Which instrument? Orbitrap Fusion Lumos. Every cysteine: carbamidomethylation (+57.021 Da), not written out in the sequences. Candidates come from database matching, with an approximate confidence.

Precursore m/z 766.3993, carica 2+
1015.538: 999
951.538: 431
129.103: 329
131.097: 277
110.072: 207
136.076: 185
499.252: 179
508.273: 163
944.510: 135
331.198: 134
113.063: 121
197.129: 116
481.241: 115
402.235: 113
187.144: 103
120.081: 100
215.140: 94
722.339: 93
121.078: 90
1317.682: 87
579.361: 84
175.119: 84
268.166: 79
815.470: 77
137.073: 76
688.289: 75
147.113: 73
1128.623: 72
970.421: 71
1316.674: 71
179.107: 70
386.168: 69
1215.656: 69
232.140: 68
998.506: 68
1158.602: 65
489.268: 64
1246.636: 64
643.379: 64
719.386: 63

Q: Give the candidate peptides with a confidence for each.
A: ASGTSLPAQGLM[Oxidation]GLGR
Reliability: 99%

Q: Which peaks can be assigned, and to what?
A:
| m/z | ion |
|---|---|
| 175.12 | y1+ |
| 232.14 | y2+ |
| 386.17 | b5-H2O+ |
| 499.25 | b6-H2O+ |
| 508.27 | y10++ |
| 719.39 | y7+ |
| 951.54 | y10-CH4SO+ |
| 998.51 | y10-NH3+ |
| 1015.54 | y10+ |
| 1128.62 | y11+ |
| 1215.66 | y12+ |
| 1316.67 | y13+ |
| 1317.68 | y13+ 13C |

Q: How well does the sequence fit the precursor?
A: From the calculated m/z, 766.3985, an error of +1.1 ppm follows.

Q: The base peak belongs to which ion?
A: That peak, m/z 1015.538, is y10+: the last 10 residues (PAQGLMGLGR), charge 1+.

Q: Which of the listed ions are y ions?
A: y1, y2, y7, y10, y11, y12 and y13.